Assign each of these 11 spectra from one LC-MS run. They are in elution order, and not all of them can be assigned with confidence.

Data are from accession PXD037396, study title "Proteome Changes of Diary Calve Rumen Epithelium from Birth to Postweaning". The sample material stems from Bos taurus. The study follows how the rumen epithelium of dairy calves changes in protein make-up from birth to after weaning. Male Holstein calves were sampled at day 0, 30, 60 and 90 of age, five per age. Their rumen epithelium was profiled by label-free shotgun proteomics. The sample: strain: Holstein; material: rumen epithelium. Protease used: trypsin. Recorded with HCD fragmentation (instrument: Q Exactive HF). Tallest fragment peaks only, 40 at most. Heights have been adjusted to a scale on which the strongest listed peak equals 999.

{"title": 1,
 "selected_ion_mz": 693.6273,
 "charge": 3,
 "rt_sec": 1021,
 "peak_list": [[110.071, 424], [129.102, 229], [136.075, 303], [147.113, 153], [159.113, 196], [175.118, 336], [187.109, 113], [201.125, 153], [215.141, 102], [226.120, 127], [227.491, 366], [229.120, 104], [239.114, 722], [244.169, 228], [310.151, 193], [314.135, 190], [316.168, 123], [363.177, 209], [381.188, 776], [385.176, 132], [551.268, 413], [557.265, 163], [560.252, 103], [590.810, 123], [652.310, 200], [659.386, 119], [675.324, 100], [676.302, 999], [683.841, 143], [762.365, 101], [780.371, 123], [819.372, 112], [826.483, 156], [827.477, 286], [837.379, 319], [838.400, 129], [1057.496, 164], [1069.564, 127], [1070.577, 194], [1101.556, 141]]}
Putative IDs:
1. C[+57.0215]TVTDQNSDGYGQTGTMSR at M+1 (good)
Peaks accounted for:
imm(Y) 136.075
y1 175.118
y4-NH3++ 239.114
y5 551.268
y6 652.310
y7-H2O 762.365
y7 780.371
y8-H2O 819.372
y8 837.379

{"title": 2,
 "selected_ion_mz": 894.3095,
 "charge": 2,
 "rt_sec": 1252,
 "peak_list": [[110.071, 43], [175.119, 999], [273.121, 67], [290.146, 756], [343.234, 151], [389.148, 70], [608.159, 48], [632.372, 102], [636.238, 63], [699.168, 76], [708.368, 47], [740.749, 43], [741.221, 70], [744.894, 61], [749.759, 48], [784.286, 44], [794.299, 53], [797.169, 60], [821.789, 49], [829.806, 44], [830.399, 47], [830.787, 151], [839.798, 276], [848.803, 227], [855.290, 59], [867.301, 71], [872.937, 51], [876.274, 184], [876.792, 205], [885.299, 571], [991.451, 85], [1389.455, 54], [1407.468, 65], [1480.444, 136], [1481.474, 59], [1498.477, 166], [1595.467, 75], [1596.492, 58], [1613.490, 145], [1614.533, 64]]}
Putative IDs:
1. EC[+57.0215]C[+57.0215]HGDLLEC[+57.0215]ADDR, carrying a calcium ion in place of two protons (+37.947 Da) at an undetermined site (tentative)
Peaks accounted for:
imm(H) 110.071
y1 175.119
y2-NH3 273.121
y2 290.146
y5 636.238
y12++ 749.759
b6 797.169
p-H2O++ 885.299
y8 991.451
b12-H2O 1480.444
b12 1498.477
b13-H2O 1595.467
b13 1613.490

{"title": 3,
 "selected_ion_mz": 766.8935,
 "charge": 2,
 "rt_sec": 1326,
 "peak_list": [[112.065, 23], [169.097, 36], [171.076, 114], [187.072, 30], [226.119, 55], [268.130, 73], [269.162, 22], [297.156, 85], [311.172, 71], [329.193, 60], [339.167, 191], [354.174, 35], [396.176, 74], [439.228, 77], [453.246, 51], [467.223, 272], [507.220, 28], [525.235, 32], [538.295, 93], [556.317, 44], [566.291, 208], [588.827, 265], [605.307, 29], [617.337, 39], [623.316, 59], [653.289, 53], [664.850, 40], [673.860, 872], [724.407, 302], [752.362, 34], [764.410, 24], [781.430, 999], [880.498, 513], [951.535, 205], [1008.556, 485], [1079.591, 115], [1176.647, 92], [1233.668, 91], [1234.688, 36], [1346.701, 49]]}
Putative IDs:
1. GEP[+15.9949]GPAGAVGPAGAVGPR (good)
Peaks accounted for:
int(PA) 169.097
int(P[+15.9949]G) 171.076
b2 187.072
int(GPA) 226.119
int(P[+15.9949]GP) 268.130
int(PAGA) 297.156
y3 329.193
int(P[+15.9949]GPA) 339.167
int(PAGAVG) 453.246
int(P[+15.9949]GPAGA) 467.223
b6-H2O 507.220
b6 525.235
y6 556.317
y14++ 588.827
y15++ 617.337
b8 653.289
y16++ 673.860
y8 724.407
b9 752.362
y9-NH3 764.410
y9 781.430
y10 880.498
y11 951.535
y12 1008.556
y13 1079.591
y14 1176.647
y15 1233.668

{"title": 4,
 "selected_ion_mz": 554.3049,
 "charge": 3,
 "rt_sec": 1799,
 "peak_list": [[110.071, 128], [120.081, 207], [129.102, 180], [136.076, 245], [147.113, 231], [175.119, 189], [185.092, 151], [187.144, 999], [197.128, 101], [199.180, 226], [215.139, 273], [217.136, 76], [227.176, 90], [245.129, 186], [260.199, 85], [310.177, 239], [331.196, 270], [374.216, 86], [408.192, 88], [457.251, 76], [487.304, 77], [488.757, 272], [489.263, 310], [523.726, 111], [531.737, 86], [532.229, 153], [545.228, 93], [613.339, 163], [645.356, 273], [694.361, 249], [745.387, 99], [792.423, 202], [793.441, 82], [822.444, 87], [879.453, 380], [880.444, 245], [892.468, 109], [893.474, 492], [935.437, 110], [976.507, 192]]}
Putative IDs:
1. FKFKMPSFGVSAPSK at M+3 (firm)
Peaks accounted for:
imm(F) 120.081
y1-H2O 129.102
y1 147.113
y3 331.196
y10++ 488.757
y5 489.263
y7 645.356
y8 792.423
y9 879.453
y10 976.507

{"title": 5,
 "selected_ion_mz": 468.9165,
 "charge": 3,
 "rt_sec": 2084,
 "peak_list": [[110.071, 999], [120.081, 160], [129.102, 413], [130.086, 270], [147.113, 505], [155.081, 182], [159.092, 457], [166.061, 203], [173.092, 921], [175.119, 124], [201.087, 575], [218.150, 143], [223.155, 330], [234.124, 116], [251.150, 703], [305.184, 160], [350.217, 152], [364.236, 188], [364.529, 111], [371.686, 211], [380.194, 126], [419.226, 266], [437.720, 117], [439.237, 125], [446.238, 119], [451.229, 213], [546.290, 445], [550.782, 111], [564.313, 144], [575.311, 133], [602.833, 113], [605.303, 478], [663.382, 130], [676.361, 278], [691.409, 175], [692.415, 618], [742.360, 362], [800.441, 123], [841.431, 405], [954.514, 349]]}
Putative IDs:
1. AELHLVHWNSAK (firm)
Peaks accounted for:
imm(H) 110.071
y1-H2O 129.102
y1-NH3 130.086
y1 147.113
imm(W) 159.092
a2 173.092
b2 201.087
y2 218.150
int(LH-CO) 223.155
int(LH) 251.150
y3 305.184
int(HLV) 350.217
int(LHL) 364.236
y9+++ 364.529
y6++ 371.686
int(ELH) 380.194
y4 419.226
b4 451.229
y9++ 546.290
b9++ 550.782
b5 564.313
y10++ 602.833
y5 605.303
b6 663.382
y6 742.360
b7 800.441
y7 841.431
y8 954.514

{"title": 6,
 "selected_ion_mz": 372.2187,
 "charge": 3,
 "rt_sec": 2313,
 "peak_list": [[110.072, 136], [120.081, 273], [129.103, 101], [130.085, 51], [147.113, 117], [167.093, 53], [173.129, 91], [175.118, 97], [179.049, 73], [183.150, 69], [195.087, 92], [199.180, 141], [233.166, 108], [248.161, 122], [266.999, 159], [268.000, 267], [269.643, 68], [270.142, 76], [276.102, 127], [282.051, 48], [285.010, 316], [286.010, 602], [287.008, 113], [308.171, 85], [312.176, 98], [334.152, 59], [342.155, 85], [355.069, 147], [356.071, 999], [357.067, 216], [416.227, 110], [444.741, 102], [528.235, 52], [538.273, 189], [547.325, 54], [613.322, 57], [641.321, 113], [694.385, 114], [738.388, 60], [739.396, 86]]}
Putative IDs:
1. ILGHFWITK (good)
Peaks accounted for:
imm(H) 110.072
imm(F) 120.081
y1-H2O 129.103
y1-NH3 130.085
y1 147.113
a2 199.180
y2 248.161
int(LGH) 308.171
int(GHF) 342.155
y6++ 416.227
y7++ 444.741
int(GHFW) 528.235
y4 547.325

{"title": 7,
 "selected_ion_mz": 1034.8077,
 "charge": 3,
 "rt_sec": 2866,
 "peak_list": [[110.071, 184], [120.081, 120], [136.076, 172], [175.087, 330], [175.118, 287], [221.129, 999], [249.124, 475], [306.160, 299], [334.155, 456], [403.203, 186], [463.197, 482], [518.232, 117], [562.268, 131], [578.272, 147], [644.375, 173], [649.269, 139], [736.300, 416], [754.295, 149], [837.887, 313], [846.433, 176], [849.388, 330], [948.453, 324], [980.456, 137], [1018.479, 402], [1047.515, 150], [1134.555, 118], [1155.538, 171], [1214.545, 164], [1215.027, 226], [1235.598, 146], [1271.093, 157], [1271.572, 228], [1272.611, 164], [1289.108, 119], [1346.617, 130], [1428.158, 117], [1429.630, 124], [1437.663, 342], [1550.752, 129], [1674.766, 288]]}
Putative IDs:
1. FWEVISDEHGIDPTGTYHGDSDLQLDR (fair)
Peaks accounted for:
imm(H) 110.071
imm(F) 120.081
imm(Y) 136.076
y1 175.118
a2 306.160
b2 334.155
b3 463.197
b4 562.268
y10++ 578.272
y5 644.375
y15++ 837.887
y7 846.433
y18++ 980.456
y9 1018.479
y10 1155.538
y22++ 1214.545
y23++ 1271.093
y15 1674.766

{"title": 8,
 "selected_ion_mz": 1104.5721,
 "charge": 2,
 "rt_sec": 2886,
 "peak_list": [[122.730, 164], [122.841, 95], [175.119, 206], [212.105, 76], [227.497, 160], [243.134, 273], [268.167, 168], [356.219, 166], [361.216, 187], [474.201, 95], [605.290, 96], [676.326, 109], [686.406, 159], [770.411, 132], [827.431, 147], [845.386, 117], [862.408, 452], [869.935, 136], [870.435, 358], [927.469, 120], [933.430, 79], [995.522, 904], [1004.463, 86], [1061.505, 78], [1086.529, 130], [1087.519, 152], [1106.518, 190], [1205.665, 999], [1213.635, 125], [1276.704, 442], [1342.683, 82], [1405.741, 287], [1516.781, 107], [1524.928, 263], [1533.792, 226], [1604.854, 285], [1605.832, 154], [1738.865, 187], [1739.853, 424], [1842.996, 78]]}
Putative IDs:
1. ELLLPNWQ[+0.9840]GSGSHGLTITQR (fair)
2. ELLLPN[+0.9840]WQGSGSHGLTITQR (speculative)
Peaks accounted for (best match):
y1 175.119
b2 243.134
b3 356.219
y16++ 870.435
b8 995.522
y12 1213.635
y13 1342.683
y16 1739.853

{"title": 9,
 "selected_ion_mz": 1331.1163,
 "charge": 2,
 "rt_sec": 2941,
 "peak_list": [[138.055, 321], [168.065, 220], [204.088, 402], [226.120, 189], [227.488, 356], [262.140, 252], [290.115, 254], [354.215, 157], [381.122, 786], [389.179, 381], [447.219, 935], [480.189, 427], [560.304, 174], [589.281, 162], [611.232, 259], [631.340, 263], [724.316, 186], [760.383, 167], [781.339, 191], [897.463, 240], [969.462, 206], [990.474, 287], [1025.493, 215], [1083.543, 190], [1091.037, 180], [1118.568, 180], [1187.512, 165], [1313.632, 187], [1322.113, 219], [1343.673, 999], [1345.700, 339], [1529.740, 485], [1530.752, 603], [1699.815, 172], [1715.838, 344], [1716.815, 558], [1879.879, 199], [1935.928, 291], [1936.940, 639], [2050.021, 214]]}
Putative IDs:
1. GYC[+57.0215]VMLGYWGEPQKTEEAIGQDK at M+2 (firm)
Peaks accounted for:
int(PQ) 226.120
y2 262.140
int(PQK) 354.215
b3 381.122
y4 447.219
b4 480.189
y5 560.304
b5 611.232
y6 631.340
b6 724.316
y7 760.383
b7 781.339
y9 990.474
y10 1118.568
b10 1187.512
y12 1343.673
y14 1529.740
y14 13C 1530.752
y15 1715.838
y17 1935.928
y17 13C 1936.940

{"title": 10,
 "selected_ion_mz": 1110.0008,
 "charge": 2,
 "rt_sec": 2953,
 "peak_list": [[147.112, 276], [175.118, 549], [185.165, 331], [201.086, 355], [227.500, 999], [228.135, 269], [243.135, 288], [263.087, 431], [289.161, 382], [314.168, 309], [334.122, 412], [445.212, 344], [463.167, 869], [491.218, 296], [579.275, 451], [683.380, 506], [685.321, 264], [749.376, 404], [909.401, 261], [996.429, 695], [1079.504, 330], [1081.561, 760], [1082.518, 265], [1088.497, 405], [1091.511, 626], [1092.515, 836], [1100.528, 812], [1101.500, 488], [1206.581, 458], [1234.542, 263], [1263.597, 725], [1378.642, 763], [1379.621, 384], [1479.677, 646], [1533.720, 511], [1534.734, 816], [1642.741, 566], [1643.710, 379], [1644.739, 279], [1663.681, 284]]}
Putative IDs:
1. MMAEIYTN[+0.9840]GPISC[+57.0215]GIMATEK at M+1 (good)
Peaks accounted for:
y1 147.112
int(AE) 201.086
b2 263.087
int(AEI) 314.168
b3 334.122
int(MAEI) 445.212
b4 463.167
y5 579.275
y7 749.376
y8 909.401
y10-H2O 1091.511
y10-NH3 1092.515
y11 1206.581
y12 1263.597
y13 1378.642
y14 1479.677
y15 1642.741

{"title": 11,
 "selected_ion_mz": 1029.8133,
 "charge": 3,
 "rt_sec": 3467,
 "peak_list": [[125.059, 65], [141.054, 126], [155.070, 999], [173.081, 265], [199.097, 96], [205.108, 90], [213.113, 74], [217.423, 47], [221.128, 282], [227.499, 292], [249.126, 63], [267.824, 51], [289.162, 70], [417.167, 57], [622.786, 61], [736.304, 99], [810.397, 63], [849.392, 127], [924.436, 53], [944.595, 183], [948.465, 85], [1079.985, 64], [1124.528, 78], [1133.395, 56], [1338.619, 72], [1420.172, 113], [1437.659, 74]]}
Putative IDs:
1. TFYDAELAQMQTHISDTSVVLSMDNNR at M+1 (speculative)
2. TFYDAELAQMQ[+0.9840]THISDTSVVLSMDNNR (speculative)
3. TFYDAELAQ[+0.9840]MQTHISDTSVVLSMDNNR (speculative)
Peaks accounted for (best match):
a2 221.128
b2 249.126
y2 289.162
y6 736.304
y7 849.392
y8 948.465
y19-NH3++ 1079.985
y13 1437.659